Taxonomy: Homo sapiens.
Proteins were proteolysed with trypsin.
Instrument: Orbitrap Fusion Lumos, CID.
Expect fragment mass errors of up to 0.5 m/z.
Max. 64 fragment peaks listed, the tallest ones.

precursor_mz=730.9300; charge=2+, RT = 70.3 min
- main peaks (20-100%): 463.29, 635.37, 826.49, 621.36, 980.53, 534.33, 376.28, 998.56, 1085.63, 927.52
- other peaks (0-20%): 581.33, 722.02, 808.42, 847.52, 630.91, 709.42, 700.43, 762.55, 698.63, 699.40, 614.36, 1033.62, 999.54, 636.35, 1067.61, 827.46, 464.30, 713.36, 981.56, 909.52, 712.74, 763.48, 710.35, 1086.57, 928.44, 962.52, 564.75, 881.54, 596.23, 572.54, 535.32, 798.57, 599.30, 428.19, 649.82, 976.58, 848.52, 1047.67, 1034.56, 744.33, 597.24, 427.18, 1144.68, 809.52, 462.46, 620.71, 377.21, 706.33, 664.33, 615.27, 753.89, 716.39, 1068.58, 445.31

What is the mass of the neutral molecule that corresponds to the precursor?
(m/z − 1.00728) × 2 = 1459.845 Da.

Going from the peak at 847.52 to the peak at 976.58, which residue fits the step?
Observed difference: 129.06. Matching residue: glutamate (E). Residue mass: 129.04.

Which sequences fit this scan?
- SLVQGELVTASK(tmt) (high)

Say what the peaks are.
376.28: y1, 463.29: y2, 534.33: y3, 635.37: y4, 847.52: y6, 976.58: y7, 1033.62: y8, 581.33: y9(2+), 630.91: y10(2+), 428.19: b4, 614.36: b6, 826.49: b8, 927.52: b9, 998.56: b10, 1085.63: b11, 445.31: y2-H2O, 716.39: y5-H2O, 1144.68: y9-NH3, 596.23: b6-H2O, 709.42: b7-H2O, 808.42: b8-H2O, 909.52: b9-H2O, 980.53: b10-H2O, 1067.61: b11-H2O, 722.02: precursor-H2O(2+), 377.21: y1 isotope, 464.30: y2 isotope, 535.32: y3 isotope, 615.27: b6 isotope, 636.35: y4 isotope, 827.46: b8 isotope, 848.52: y6 isotope, 928.44: b9 isotope, 999.54: b10 isotope, 1034.56: y8 isotope, 1086.57: b11 isotope

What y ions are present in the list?
y1, y2, y3, y4, y6, y7, y8, y9 and y10.